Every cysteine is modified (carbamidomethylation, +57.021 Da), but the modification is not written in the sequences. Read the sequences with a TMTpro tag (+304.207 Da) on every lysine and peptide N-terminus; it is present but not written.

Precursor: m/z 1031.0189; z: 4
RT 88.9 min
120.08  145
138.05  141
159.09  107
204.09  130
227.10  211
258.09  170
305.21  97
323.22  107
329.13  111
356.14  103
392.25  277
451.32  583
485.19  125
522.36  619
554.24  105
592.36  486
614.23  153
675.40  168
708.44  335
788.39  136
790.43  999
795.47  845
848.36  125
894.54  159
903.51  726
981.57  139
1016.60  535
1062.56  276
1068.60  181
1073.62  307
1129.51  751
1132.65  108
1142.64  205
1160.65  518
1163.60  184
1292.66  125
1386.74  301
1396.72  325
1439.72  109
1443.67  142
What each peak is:
790.43 b5
795.47 y4
903.51 b6
522.36 y2
451.32 y1
1016.60 b7
1160.65 b9
708.44 y3
1396.72 y10
1073.62 b8
1386.74 b11
392.25 b1
227.10 internal-PE
1142.64 b9-H2O
1068.60 y7
258.09 internal-PC
675.40 b4
894.54 y5
614.23 internal-PEEEE
981.57 y6
485.19 internal-PEEE
329.13 internal-PCA
1132.65 a9
159.09 imm(W)
356.14 internal-PEE
305.21 whole tag
Peptide call: SPSVDLLGSPEPLATQQSPEEEEPCASSVSWAK (confident, 99%)
Modified residues: only the fixed ones
Chemical formula: C166[13C]14H284N40[15N]4O63S
Error: +0.5 ppm
Matched intensity: 74%
Bonds covered: 16 of 32
Species: Rattus norvegicus
Measured neutral mass: 4120.046 Da
Residues the ladder does not order: P2-V4, P10-E11, P12-E23, P24-A26

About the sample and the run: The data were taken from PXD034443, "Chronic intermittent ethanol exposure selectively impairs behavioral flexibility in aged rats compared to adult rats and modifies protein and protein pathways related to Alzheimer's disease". The biological material was derived from Rattus norvegicus. Sample details: material: hippocampus; time: aged (70 weeks old at start); tmt mix: ethanol gavage and water gavage rats; fraction: 19. Proteolysis: trypsin. The instrument was Q Exactive HF.